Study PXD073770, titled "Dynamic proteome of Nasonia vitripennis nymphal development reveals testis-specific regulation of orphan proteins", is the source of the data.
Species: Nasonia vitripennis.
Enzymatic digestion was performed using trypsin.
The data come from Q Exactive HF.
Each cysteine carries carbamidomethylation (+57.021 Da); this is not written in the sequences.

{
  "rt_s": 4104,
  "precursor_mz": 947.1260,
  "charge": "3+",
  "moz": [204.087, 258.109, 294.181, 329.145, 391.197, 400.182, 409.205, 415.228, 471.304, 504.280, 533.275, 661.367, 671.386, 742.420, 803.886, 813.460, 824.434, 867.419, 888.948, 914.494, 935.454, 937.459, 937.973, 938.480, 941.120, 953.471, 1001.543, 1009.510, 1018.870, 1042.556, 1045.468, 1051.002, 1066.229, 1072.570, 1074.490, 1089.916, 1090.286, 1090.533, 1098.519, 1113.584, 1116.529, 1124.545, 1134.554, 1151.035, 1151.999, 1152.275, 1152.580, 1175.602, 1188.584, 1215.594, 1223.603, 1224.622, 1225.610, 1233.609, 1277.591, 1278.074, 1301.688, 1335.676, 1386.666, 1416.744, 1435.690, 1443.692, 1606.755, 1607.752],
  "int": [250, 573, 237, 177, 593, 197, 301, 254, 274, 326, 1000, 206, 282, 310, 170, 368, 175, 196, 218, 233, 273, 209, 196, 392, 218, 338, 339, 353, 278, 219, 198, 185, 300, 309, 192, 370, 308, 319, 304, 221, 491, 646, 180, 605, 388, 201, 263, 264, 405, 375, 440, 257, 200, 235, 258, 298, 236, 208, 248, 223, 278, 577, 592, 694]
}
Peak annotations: 533.275 y5, 661.367 y6 +K, 824.434 y7 +Y, 938.480 y8 +N, 1009.510 y9 +A, 1124.545 y10 +D, 1223.603 y11 +V, 1386.666 y12 +Y, 1443.692 y13 +G, 1606.755 y14 +Y, 803.886 y14^2, 1151.035 y22^2, 1134.554 b12, 1233.609 b13 +V, 409.205 b4-NH3, 867.419 b10-NH3, 953.471 b11-H2O, 1116.529 b12-H2O, 1215.594 b13-H2O, 1435.690 b15-H2O, 941.120 precursor-H2O^3, 400.182 internal VDAN, 1607.752 y14+i
Match: QPISIGGSGSSYVYGYVDANYKPGMTK
Chance of being right: 90%
PTMs: none
Formula: C127H191N31O41S
Precursor error: +1.0 ppm
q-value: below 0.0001
Protein match: proteasome endopeptidase complex (100120560, A0A7M7LLJ9)
Species: Nasonia vitripennis
Observed mass: 2838.356 Da